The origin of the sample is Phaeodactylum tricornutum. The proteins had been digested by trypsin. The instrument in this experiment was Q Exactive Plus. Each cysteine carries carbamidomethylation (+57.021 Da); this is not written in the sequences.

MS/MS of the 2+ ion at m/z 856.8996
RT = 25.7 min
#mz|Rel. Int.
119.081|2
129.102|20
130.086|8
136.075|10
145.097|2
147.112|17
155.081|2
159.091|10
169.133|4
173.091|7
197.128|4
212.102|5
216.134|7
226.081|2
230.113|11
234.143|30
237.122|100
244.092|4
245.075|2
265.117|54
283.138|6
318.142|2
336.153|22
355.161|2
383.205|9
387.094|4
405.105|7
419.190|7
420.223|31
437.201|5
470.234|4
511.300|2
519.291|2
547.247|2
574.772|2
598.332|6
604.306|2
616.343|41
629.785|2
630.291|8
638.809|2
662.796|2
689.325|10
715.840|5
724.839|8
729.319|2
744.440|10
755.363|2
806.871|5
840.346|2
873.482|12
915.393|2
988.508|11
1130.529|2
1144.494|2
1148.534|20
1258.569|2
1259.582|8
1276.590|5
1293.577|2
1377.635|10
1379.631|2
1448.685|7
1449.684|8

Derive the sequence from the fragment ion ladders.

A neutral mass of 1711.785 Da follows from the precursor at m/z 856.8996 with charge 2+.

y series, read from the C-terminus, starting from water plus a proton (19.018):
y1 147.112: +128.094 = K
y2 234.143: +87.031 = S
y3 420.223: +186.080 = W
y4 519.291: +99.068 = V
y5 616.343: +97.052 = P
y6 744.440: +128.097 = K
y7 873.482: +129.042 = E
y8 988.508: +115.026 = D
y9 1148.534: +160.026 = C(+57.02)
y10 1276.590: +128.056 = Q
y11 1377.635: +101.045 = T
y12 1448.685: +71.050 = A
Step from the last y ion to MH+: 264.11 = perhaps T + Y (order unknown)

The b series is read from the N-terminus and starts from a proton (1.007):
b2 265.117: +264.110 = perhaps T + Y (order unknown)
b3 336.153: +71.036 = A
b4 437.201: +101.048 = T
b? 1293.577: +856.376 = an unresolved gap
From: last b ion; to: whole peptide (MH+ - H2O); difference: 401.20 = an unresolved gap

Putting the steps together: {264.110}ATQCDEKPVWSK. This is not a full sequence.

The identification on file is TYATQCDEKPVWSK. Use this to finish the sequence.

264.110 Da is TY, whose residues add up to 264.111.
The whole peptide comes to 1711.788 Da, against 1711.785 measured.

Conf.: 99%
Peak identities:
* 129.102 = y1-H2O
* 130.086 = y1-NH3
* 136.075 = Y immonium
* 145.097 = internal AT-CO
* 147.112 = y1
* 155.081 = internal AT-H2O
* 159.091 = W immonium
* 169.133 = internal PV-CO
* 173.091 = internal AT
* 197.128 = internal PV
* 212.102 = internal TQ-H2O
* 216.134 = y2-H2O
* 230.113 = internal TQ
* 234.143 = y2
* 237.122 = a2
* 245.075 = internal DE
* 265.117 = b2
* 318.142 = b3-H2O
* 336.153 = b3
* 383.205 = internal PVW
* 387.094 = internal CDE-H2O
* 405.105 = internal CDE
* 419.190 = b4-H2O
* 420.223 = y3
* 437.201 = b4
* 470.234 = internal PVWS
* 511.300 = internal KPVW
* 519.291 = y4
* 547.247 = b5-H2O
* 574.772 = y9²⁺
* 598.332 = y5-H2O
* 616.343 = y5
* 629.785 = y10-H2O²⁺
* 630.291 = y10-NH3²⁺
* 638.809 = y10²⁺
* 689.325 = y11²⁺
* 715.840 = y12-H2O²⁺
* 724.839 = y12²⁺
* 744.440 = y6
* 873.482 = y7
* 988.508 = y8
* 1130.529 = y9-H2O
* 1148.534 = y9
* 1258.569 = y10-H2O
* 1259.582 = y10-NH3
* 1276.590 = y10
* 1293.577 = b11
* 1377.635 = y11
* 1448.685 = y12
* 1449.684 = y12 13C